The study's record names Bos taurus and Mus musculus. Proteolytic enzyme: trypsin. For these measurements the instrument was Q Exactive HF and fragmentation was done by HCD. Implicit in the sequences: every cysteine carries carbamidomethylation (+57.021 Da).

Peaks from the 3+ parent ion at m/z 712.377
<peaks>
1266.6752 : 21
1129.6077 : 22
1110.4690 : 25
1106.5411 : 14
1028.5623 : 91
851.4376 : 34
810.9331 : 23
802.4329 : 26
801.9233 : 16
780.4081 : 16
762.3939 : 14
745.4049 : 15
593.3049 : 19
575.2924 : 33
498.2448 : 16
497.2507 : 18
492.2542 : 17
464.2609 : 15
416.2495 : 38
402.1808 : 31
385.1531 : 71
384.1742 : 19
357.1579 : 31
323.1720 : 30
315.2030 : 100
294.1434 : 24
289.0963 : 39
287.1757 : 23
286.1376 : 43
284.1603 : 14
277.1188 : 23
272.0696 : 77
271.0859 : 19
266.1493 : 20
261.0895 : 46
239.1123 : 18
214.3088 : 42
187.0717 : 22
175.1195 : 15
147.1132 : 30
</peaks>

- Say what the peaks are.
  147.1132 y1 | 239.1123 internal HT | 266.1493 internal PSV-H2O | 271.0859 b2-H2O | 272.0696 b2-NH3 | 284.1603 internal PSV | 286.1376 internal TPS | 289.0963 b2 | 315.2030 y3 | 384.1742 b3-H2O | 385.1531 b3-NH3 | 402.1808 b3 | 416.2495 y4 | 492.2542 internal PSVAH | 497.2507 b4-H2O | 498.2448 b4-NH3 | 593.3049 internal PSVAHT | 745.4049 y7 | 780.4081 b7-H2O | 801.9233 y16-H2O++ | 810.9331 y16++ | 851.4376 b8-H2O | 1028.5623 y10 | 1129.6077 y11 | 1266.6752 y12

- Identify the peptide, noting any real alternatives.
  QCLLPSVAHTPSVTEVTPAK
How sure: high

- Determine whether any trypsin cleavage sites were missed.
  No missed sites.

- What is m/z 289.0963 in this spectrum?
  At m/z 289.0963: b2, corresponding to the first 2 residues (QC), charge 1+.

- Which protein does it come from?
  Retinitis pigmentosa 1-like 1 protein (Rp1l1, Q8CGM2, Mus musculus), residues 23 to 42.

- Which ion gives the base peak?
  You are looking at y3 at m/z 315.2030, which corresponds to the last 3 residues (PAK), charge 1+.